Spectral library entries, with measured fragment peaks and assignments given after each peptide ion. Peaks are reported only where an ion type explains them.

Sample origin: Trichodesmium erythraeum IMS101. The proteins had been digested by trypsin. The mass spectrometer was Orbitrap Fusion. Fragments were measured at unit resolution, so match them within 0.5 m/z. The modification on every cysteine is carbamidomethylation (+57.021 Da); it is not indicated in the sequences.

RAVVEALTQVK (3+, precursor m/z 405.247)
147.15 274 y1
211.10 190 b2-17
228.15 237 b2
246.14 319 y2
299.20 505 a3
310.13 134 b3-17
327.20 939 b3
356.25 160 y3-18
426.28 999 b4
427.23 295 b4 13C
475.27 627 y4
555.32 706 b5
588.35 173 y5
626.33 519 b6
659.41 156 y6
Match probability: 0.99

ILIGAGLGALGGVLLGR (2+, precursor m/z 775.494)
199.15 427 a2
215.07 105 y2-17
227.13 396 b2
232.13 105 y2
328.17 160 y3-17
345.21 133 y3
397.21 112 b4
440.24 131 y4-18 or a5
458.27 94 y4
497.31 194 a6
525.25 142 b6
540.30 139 y5-17
614.37 181 y6
671.38 542 y7
672.33 194 y7 13C
784.50 626 y8
785.40 141 y8 13C
855.55 210 y9
856.45 109 y9 13C
912.53 999 y10
1025.59 238 y11
1026.52 122 y11 13C
1082.61 654 y12
1083.63 402 y12 13C
1153.64 197 y13
1210.69 673 y14
1211.64 376 y14 13C
1323.81 236 y15
1324.72 132 y15 13C
Match probability: 0.99